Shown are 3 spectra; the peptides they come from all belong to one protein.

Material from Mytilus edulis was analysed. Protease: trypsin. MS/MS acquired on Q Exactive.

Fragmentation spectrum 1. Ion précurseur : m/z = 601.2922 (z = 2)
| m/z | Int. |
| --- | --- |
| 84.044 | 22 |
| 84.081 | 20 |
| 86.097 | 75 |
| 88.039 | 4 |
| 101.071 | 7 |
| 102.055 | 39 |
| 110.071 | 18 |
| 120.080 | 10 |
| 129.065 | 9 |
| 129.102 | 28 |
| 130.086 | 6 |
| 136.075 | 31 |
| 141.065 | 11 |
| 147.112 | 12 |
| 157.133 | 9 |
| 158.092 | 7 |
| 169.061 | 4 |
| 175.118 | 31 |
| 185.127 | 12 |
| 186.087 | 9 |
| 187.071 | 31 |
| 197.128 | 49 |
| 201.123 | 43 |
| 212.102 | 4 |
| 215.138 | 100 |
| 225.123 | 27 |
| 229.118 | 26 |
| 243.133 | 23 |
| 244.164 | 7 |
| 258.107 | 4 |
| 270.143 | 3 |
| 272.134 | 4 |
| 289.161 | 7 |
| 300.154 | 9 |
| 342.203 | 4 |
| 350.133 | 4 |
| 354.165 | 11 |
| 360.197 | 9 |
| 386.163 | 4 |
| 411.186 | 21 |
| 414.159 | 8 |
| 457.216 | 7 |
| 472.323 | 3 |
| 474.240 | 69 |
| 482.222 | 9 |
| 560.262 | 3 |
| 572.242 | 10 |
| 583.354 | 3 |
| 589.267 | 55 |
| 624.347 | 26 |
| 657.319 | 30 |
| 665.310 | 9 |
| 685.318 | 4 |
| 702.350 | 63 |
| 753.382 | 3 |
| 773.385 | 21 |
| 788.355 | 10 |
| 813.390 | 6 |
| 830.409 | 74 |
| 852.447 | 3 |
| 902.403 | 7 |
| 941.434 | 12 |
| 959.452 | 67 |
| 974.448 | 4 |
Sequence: ELEGALDNANR, firm
Fragment matches:
imm. E-H2O: 84.044
imm. L/I: 86.097
imm. D: 88.039
int. GA-CO: 101.071
a1: 102.055
int. GA: 129.065
int. AL-CO: 157.133
y1-NH3: 158.092
int. EG-H2O: 169.061
y1: 175.118
int. AL: 185.127
int. NA: 186.087
int. EG: 187.071
int. LD-CO: 201.123
a2: 215.138
b2-H2O: 225.123
int. LD: 229.118
b2: 243.133
int. EGA: 258.107
y2-NH3: 272.134
y2: 289.161
int. LEG: 300.154
b3-H2O: 354.165
y3: 360.197
b4-H2O: 411.186
y4-NH3: 457.216
y4: 474.240
b5-H2O: 482.222
y5-NH3: 572.242
y5: 589.267
y6-NH3: 685.318
y6: 702.350
y7: 773.385
y8-NH3: 813.390
y8: 830.409
y9-H2O: 941.434
y9: 959.452

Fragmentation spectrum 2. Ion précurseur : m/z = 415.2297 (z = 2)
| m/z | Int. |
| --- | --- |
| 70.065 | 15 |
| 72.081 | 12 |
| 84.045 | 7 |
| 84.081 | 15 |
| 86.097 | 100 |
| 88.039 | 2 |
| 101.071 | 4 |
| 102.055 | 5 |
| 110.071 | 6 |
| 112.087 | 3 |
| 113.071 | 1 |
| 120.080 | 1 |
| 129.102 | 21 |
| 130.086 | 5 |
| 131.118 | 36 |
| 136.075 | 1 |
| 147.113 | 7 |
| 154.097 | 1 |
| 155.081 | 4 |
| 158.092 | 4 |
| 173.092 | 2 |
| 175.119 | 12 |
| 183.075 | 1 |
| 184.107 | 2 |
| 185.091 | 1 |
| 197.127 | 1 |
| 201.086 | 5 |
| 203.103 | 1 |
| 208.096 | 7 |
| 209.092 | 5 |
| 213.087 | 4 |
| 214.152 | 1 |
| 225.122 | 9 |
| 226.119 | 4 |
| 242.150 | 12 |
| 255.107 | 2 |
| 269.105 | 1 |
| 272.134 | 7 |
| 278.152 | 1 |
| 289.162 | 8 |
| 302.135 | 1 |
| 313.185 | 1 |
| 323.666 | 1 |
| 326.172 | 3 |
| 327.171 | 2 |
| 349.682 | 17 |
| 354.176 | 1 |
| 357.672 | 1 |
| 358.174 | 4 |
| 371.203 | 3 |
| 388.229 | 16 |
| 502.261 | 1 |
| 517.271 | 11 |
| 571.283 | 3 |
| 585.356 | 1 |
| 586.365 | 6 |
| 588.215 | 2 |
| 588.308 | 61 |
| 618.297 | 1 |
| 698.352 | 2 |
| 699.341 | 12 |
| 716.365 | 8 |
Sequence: LQAEVNR, firm
Fragment matches:
imm. V: 72.081
imm. E-H2O: 84.045
imm. L/I: 86.097
imm. Q: 101.071
imm. E: 102.055
imm. R-NH3: 112.087
y1-NH3: 158.092
int. AE-CO: 173.092
y1: 175.119
int. AE-H2O: 183.075
int. AE: 201.086
a2: 214.152
b2-NH3: 225.122
b2: 242.150
y2-NH3: 272.134
y2: 289.162
b3: 313.185
y6-H2O 2+: 349.682
y3-NH3: 371.203
y3: 388.229
y4: 517.271
y5-NH3: 571.283
y5: 588.308
y6-H2O: 698.352
y6-NH3: 699.341
y6: 716.365

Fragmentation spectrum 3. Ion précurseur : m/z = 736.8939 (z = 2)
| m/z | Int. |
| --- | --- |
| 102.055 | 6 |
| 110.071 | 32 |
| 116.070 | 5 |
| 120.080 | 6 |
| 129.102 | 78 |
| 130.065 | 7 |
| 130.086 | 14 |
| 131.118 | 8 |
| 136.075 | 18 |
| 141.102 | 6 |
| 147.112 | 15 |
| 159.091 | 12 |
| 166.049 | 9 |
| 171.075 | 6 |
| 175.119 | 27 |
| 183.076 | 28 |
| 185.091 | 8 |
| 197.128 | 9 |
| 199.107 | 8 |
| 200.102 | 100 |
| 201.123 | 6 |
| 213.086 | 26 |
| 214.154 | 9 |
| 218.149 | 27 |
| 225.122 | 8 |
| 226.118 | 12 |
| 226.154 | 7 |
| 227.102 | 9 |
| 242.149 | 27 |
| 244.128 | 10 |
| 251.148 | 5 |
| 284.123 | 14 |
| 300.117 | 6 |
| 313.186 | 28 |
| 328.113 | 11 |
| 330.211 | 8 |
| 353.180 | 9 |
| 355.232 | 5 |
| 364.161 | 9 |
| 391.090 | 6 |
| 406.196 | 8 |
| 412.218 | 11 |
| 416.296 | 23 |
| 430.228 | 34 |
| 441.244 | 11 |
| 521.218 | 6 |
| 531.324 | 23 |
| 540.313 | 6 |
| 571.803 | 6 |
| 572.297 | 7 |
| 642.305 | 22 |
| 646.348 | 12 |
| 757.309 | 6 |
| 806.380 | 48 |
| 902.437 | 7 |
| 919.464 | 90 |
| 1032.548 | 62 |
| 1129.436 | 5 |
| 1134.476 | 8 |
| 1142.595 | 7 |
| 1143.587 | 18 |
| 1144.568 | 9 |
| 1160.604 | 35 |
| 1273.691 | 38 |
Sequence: AQLQILC[Carbamidomethyl]DDLKR, good
Fragment matches:
y1: 175.119
b2-NH3: 183.076
b2: 200.102
int. QL-CO: 214.154
int. QL: 242.149
b3: 313.186
int. LQI: 355.232
int. C[Carbamidomethyl]DD: 391.090
y3: 416.296
b4: 441.244
y4: 531.324
y9-H2O 2+: 571.803
y9-NH3 2+: 572.297
y5: 646.348
y6: 806.380
y7-NH3: 902.437
y7: 919.464
y8: 1032.548
y9-H2O: 1142.595
y9-NH3: 1143.587
y9: 1160.604
y10: 1273.691

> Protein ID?
Paramyosin (MEDL_24660, A0A8S3RM96).

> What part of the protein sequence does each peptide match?
AQLQILCDDLKR (232-243), ELEGALDNANR (551-561), LQAEVNR (685-691).

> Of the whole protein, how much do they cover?
The peptides cover 30 of the 869 residues, i.e. 3%.